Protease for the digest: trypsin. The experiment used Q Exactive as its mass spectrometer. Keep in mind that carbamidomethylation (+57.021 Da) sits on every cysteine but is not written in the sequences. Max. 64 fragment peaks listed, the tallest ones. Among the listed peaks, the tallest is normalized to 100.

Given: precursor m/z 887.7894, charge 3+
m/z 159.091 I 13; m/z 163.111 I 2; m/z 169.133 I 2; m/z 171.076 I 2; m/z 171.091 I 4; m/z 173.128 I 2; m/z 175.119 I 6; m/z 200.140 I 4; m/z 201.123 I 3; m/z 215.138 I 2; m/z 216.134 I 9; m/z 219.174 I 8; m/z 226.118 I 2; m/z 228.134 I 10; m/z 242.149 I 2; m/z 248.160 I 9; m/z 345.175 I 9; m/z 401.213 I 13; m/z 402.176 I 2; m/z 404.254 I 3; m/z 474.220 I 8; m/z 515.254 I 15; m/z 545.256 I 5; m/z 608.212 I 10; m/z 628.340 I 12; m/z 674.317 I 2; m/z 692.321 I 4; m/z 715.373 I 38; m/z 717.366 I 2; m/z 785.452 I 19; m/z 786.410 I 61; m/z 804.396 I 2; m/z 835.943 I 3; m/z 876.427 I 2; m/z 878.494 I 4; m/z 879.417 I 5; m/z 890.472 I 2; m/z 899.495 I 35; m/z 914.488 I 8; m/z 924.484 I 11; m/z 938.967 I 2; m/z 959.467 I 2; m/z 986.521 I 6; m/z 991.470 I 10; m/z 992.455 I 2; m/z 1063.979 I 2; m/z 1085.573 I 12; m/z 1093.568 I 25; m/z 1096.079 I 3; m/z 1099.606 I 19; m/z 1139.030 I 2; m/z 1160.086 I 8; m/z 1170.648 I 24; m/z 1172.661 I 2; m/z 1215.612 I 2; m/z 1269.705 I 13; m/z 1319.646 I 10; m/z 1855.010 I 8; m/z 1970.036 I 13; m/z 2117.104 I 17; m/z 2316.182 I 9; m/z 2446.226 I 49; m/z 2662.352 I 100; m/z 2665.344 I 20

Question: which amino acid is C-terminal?
Lysine, symbol K.

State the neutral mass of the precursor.
Neutral mass: 2660.346 Da; formula: (m/z − 1.00728) × 3.

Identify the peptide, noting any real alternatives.
SKEEAFDAICQLVAGKEPANVGVTK, 0.99

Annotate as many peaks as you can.
y2 at 248.160, y4 at 404.254, y8 at 785.452, y9 at 914.488, y11 at 1099.606, y12 at 1170.648, y13 at 1269.705, y16++ at 835.943, y18 at 1855.010, y19 at 1970.036, y20 at 2117.104, y23 at 2446.226, b2 at 216.134, b3 at 345.175, b4 at 474.220, b5 at 545.256, b6 at 692.321, b9 at 991.470, b17++ at 938.967, y21-H2O++ at 1085.573, b6-H2O at 674.317, VAG internal at 228.134